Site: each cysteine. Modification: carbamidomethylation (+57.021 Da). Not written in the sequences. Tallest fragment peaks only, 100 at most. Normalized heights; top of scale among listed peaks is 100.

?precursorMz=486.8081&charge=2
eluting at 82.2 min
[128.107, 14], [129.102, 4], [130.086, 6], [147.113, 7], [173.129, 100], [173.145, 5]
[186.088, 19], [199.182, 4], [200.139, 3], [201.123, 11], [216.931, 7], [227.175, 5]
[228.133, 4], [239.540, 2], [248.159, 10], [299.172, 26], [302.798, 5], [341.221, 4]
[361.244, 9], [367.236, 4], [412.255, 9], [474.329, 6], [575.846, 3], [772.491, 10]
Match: SIANLLLTK
Estimated probability: 0.99
Monoisotopic mass: 971.6015 Da
Error: +0.1 ppm
Intensity explained: 84%
Bond coverage: 5 of 8
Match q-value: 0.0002
From protein: Peptidase B (pepB, B4EZU1)
Organism: Proteus mirabilis
Precursor neutral mass: 971.602 Da
Fragment annotation: [(173.129, "a2"), (299.172, "internal-IAN"), (186.088, "internal-AN"), (201.123, "b2"), (772.491, "y7"), (248.159, "y2"), (361.244, "y3"), (412.255, "internal-IANL"), (147.113, "y1"), (474.329, "y4"), (130.086, "y1-NH3"), (227.175, "internal-LL"), (129.102, "y1-H2O"), (199.182, "internal-LL-CO"), (228.133, "internal-NL"), (200.139, "internal-NL-CO")]

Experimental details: The study's record names Candida albicans and Proteus mirabilis HI4320. The protein sample was treated with trypsin for digestion. Spectrometer: Q Exactive HF.